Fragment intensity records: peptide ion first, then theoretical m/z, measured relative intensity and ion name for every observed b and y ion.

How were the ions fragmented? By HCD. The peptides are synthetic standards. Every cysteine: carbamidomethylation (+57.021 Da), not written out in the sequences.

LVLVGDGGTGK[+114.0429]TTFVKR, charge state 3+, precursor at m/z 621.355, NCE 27
175.119 5 y1
213.160 38 b2
303.214 2 y2
326.244 15 b3
402.282 1 y3
425.312 2 b4
549.351 2 y4
576.330 3 y9(2+)
604.841 3 y10(2+)
633.352 17 y11(2+)
650.398 2 y5
690.865 11 y12(2+)
719.376 90 y13(2+)
751.446 6 y6
768.910 59 y14(2+)
825.452 100 y15(2+)
874.986 6 y16(2+)
1050.605 4 y8
1265.696 1 y11
1437.745 2 y13

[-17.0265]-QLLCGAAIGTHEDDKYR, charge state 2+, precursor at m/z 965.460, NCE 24
466.277 37 y3
555.260 26 b5
581.304 33 y4
626.297 68 b6
652.815 27 y11(2+)
696.331 17 y5
697.334 56 b7
716.844 20 y13(2+)
796.860 26 y14(2+)
825.374 17 y6
853.402 20 y15(2+)
962.433 33 y7
1120.502 100 y9
1233.586 27 y10
1234.589 18 b12
1304.623 29 y11
1349.615 18 b13
1464.642 24 b14

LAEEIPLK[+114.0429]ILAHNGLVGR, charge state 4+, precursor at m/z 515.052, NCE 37
175.119 29 y1
185.128 53 b2
232.140 18 y2
314.171 22 b3
331.209 14 y3
376.712 26 y7(2+)
412.230 14 y8(2+)
443.214 36 b4
444.293 9 y4
468.772 14 y9(2+)
501.314 100 y5
525.314 20 y10(2+)
556.298 13 b5
615.357 62 y6
646.383 41 y11(2+)
653.350 6 b6
702.925 19 y12(2+)
751.452 96 y13(2+)
807.994 7 y14(2+)
823.453 51 y8
936.537 57 y9
1049.621 43 y10
1291.759 10 y11

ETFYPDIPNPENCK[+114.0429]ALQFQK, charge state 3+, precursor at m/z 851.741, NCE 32
147.113 12 y1
231.098 29 b2
275.171 12 y2
378.166 35 b3
422.240 25 y3
541.229 5 b4
550.298 20 y4
663.382 22 y5
734.420 23 y6
738.867 85 y11(2+)
795.888 5 y12(2+)
844.415 100 y13(2+)
900.957 17 y14(2+)
958.470 4 y15(2+)
976.557 13 y7
1006.997 48 y16(2+)
1088.528 9 y17(2+)
1136.588 10 y8
1250.631 13 y9
1379.674 5 y10
1476.726 38 y11
1590.769 6 y12
1687.822 24 y13

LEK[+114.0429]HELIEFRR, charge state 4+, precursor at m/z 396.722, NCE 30
175.119 15 y1
239.648 51 y3(2+)
243.134 10 b2
304.169 7 y4(2+)
360.711 12 y5(2+)
367.205 14 y8(3+)
417.253 32 y6(2+)
447.918 4 y9(3+)
478.288 5 y3
481.775 56 y7(2+)
485.272 7 b3
550.304 100 y8(2+)
607.331 3 y4
622.331 4 b4
720.415 3 y5
833.499 2 y6

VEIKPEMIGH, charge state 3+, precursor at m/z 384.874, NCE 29
156.077 61 y1
213.098 40 y2
229.118 17 b2
326.182 16 y3
342.163 21 y6(2+)
406.210 26 y7(2+)
457.223 14 y4
462.752 5 y8(2+)
527.273 9 y9(2+)
586.265 6 y5
683.318 100 y6
811.413 8 y7

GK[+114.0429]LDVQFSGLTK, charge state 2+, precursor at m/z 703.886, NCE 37
147.113 36 y1
248.160 78 y2
300.167 65 b2
361.245 21 y3
413.251 41 b3
418.266 68 y4
505.298 100 y5
528.278 10 b4
627.346 8 b5
652.366 85 y6
675.375 3 y11(2+)
755.405 3 b6
780.425 45 y7
879.493 52 y8
994.520 85 y9
1107.604 79 y10

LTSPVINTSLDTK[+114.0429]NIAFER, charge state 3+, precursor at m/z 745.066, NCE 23
175.119 9 y1
215.139 36 b2
451.230 8 y3
498.292 4 b5
522.267 26 y4
546.793 14 y8(2+)
604.307 5 y9(2+)
635.351 12 y5
660.849 6 y10(2+)
704.365 7 y11(2+)
749.394 15 y6
754.889 10 y12(2+)
811.910 21 y13(2+)
868.452 28 y14(2+)
917.987 16 y15(2+)
966.513 100 y16(2+)
1010.029 98 y17(2+)
1060.553 20 y18(2+)
1092.580 6 y8
1207.607 6 y9

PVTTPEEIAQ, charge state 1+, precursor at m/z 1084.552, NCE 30
147.076 9 y1
197.128 19 b2
218.114 7 y2
298.176 18 b3
399.224 44 b4
460.240 4 y4
496.277 5 b5
625.319 14 b6
686.336 100 y6
754.362 47 b7
787.383 12 y7
867.446 36 b8
938.483 18 b9